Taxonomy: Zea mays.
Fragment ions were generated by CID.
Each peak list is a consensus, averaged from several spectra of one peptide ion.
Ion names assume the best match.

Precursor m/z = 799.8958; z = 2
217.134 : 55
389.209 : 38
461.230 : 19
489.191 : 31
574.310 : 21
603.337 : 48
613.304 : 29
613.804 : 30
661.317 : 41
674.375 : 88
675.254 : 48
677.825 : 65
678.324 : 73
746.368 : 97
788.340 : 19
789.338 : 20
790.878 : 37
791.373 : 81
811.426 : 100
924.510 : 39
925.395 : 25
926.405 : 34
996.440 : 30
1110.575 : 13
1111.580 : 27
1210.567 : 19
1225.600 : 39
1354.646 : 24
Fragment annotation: 389.209 is y3+ +NQK, 603.337 is y5+ +TI, 674.375 is y6+ +A, 811.426 is y7+ +H, 924.510 is y8+ +I, 1110.575 is y10+ +GE, 1225.600 is y11+ +D, 613.304 is y11++, 1354.646 is y12+ +E, 677.825 is y12++, 489.191 is b4+, 675.254 is b6+ +GE, 788.340 is b7+ +I, 925.395 is b8+ +H, 996.440 is b9+ +A, 1210.567 is b11+ +TI, 217.134 is a2+, 790.878 is parent-H2O++, 791.373 is parent-NH3++, 613.804 is y11++ isotope, 678.324 is y12++ isotope
Top hit: MIEDGEIHATINQK
Probability correct: 99%
Mods: none; Monoisotopic mass: 1597.7770 Da; Cleavages seen: 8 of 13